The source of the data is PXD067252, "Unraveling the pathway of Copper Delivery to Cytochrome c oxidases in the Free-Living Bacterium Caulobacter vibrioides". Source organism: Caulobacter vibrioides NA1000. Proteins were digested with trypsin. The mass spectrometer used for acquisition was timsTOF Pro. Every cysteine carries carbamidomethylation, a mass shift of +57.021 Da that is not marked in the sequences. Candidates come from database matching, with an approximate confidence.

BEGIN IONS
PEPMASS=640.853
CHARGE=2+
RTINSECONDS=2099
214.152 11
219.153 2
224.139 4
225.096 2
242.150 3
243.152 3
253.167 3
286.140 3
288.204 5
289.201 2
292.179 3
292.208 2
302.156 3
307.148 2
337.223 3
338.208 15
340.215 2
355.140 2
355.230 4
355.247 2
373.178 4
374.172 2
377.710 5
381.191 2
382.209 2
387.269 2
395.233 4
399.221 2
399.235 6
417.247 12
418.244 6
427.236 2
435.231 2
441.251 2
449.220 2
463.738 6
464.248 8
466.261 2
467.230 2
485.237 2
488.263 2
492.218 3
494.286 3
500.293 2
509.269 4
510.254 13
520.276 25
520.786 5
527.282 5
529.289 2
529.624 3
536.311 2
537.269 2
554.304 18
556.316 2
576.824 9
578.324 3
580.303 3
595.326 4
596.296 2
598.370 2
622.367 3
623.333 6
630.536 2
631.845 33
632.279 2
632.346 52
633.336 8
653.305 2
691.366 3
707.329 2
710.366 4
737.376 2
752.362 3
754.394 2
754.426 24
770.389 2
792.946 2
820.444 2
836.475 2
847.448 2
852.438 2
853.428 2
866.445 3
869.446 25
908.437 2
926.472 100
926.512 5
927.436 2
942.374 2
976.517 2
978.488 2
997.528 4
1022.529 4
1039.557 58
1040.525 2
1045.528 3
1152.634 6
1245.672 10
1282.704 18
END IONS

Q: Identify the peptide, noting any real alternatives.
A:
#1 QLLGDISHELR, 99%

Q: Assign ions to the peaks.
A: 288.204 = y2, 417.247 = y3, 554.304 = y4, 754.426 = y6, 377.710 = y6++, 869.446 = y7, 435.231 = y7++, 926.472 = y8, 463.738 = y8++, 1039.557 = y9, 520.276 = y9++, 1152.634 = y10, 576.824 = y10++, 242.150 = b2, 355.230 = b3, 527.282 = b5, 399.235 = y3-H2O, 537.269 = y4-NH3, 1022.529 = y9-NH3, 224.139 = b2-H2O, 337.223 = b3-H2O, 338.208 = b3-NH3, 395.233 = b4-NH3, 509.269 = b5-H2O, 510.254 = b5-NH3, 622.367 = b6-H2O, 623.333 = b6-NH3, 710.366 = b7-NH3, 214.152 = a2, 631.845 = parent-H2O++, 632.346 = parent-NH3++, 225.096 = int(SH), 286.140 = int(LGD), 399.221 = int(LLGD)

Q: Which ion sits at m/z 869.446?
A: Assignment for m/z 869.446: y7, i.e. the last 7 residues (DISHELR), charge 1+.

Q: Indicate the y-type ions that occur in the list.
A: y2, y3, y4, y6, y7, y8, y9 and y10.

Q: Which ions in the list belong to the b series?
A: b2, b3 and b5.